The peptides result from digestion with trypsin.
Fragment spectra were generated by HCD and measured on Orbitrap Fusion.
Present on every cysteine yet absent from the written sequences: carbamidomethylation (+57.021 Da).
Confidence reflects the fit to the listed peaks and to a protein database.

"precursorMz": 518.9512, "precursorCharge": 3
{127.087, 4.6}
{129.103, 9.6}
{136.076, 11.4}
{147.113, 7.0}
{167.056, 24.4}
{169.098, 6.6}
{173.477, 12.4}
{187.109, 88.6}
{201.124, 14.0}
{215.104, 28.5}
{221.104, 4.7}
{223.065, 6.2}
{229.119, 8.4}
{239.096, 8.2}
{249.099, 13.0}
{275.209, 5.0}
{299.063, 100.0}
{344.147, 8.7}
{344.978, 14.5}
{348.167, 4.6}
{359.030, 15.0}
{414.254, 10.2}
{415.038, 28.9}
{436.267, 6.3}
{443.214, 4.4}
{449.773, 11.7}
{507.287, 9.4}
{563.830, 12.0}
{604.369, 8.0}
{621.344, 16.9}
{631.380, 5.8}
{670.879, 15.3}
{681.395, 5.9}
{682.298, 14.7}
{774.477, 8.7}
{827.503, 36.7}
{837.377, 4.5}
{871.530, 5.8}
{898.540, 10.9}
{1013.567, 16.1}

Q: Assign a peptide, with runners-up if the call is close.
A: DVVDIDAPVKENLK
How sure: 99%

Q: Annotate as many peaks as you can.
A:
a2: 187.109
y7: 827.503
b2: 215.104
y11^2+: 621.344
y9: 1013.567
y12^2+: 670.879
int. DI-CO: 201.124
y10^2+: 563.830
y8^2+: 449.773
y8: 898.540
y7^2+: 414.254
y1-H2O: 129.103
y9^2+: 507.287
int. DID: 344.147
int. DI: 229.119
y1: 147.113
int. AP: 169.098
int. PVKENL: 681.395
y5: 631.380
int. VDID: 443.214

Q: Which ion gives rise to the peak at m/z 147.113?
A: What appears at m/z 147.113 is y1, namely the last residue (K), charge 1+.

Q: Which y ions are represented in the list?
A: y1, y5, y7, y8, y9, y10, y11 and y12.